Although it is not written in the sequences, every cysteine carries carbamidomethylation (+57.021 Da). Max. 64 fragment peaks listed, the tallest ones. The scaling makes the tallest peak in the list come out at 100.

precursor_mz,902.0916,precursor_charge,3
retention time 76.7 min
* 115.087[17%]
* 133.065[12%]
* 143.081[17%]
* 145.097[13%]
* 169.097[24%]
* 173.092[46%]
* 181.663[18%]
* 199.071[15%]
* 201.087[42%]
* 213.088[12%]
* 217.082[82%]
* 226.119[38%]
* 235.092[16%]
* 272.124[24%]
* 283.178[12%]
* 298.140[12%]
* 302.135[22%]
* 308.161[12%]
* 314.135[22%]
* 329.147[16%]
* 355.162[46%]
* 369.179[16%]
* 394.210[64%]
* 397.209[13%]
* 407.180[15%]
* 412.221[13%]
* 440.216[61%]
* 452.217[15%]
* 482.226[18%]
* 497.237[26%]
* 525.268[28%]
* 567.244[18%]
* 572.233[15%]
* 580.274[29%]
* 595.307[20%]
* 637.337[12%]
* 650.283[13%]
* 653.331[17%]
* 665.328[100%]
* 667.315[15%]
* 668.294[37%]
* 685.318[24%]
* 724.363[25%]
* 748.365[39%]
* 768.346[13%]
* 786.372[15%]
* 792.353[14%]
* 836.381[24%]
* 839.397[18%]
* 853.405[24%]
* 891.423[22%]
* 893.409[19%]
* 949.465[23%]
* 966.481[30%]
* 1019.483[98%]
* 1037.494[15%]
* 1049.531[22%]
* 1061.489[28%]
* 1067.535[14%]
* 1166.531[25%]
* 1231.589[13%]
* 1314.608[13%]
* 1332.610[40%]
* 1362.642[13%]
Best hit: AAEPAPQPEQPDTPALGGEQAELTAES
Posterior probability: 90%
PTMs: none | Formula: C114H178N30O46 | Monoisotopic mass: 2703.2511 Da | Error: +0.7 ppm | Bonds covered: 10 of 26 | Source protein: Small ribosomal subunit protein bS16 (rpsP, P9WH53) | Protein's organism: Mycobacterium tuberculosis | Measured neutral mass: 2703.253 Da | Order taken from the database: P6-Q7, P8-E9, P11-T13, P14-L23, T24-A25, E26-S27
Explained peaks: 115.087 a2+; 143.081 b2+; 217.082 y2-H2O+; 235.092 y2+; 272.124 b3+; 298.140 int AEP; 302.135 int TAE; 314.135 int PDT; 329.147 int EQA; 355.162 int QPE; 369.179 b4+; 394.210 int PAPQ; 407.180 y4+; 412.221 a5+; 440.216 b5+; 452.217 int PQPE; 482.226 int PDTPA; 525.268 int PALGGE; 567.244 int PEQPD; 580.274 int PQPEQ; 595.307 int PDTPAL; 637.337 a7+; 665.328 b7+; 668.294 int PEQPDT; 891.423 b9+; 1019.483 b10+; 1314.608 b13-H2O+; 1332.610 b13+

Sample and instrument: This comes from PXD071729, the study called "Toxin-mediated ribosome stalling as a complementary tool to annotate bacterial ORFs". Species: Mycobacterium tuberculosis H37Rv. Digestion was done with trypsin. Instrument of acquisition: Orbitrap Eclipse.